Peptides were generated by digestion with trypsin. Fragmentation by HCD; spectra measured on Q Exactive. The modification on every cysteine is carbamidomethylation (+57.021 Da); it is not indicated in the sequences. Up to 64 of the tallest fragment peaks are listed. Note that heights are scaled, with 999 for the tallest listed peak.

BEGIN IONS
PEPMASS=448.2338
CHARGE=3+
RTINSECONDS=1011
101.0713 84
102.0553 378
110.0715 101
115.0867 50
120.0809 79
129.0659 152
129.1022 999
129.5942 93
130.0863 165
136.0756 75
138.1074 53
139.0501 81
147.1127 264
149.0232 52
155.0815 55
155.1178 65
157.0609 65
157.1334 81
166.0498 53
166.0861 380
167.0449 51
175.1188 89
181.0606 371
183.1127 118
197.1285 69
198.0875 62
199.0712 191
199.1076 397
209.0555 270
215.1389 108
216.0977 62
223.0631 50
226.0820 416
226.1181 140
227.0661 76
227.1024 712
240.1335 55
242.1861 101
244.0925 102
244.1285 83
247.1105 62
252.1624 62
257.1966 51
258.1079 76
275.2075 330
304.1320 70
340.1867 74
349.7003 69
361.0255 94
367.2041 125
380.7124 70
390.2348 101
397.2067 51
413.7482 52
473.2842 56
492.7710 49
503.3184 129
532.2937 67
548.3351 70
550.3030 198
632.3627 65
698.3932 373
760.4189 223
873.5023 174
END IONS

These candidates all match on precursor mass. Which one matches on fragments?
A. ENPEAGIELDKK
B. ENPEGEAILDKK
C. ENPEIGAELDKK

C, which is ENPEIGAELDKK. Matching the b and y ions to the spectrum gives 10 for A, 9 for B and 12 for C.

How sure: 0.99
Ion assignments: y1-18 = 129.10; b2-18 = 226.08; a1 = 102.06; y2 = 275.21; y1 = 147.11; y7 = 760.42; y10^2 = 550.30; y8 = 873.50; y1-17 = 130.09; y4 = 503.32; y10^3 = 367.20; b2 = 244.09; y3 = 390.23; y2-17^2 = 129.59; GAE internal = 258.11; b2-17 = 227.07; PEI internal = 340.19; y7^2 = 380.71; y5 = 632.36; a2 = 216.10; y4^2 = 252.16; y2^2 = 138.11; y2-18 = 257.20; PEIG internal = 397.21; y9-18^2 = 492.77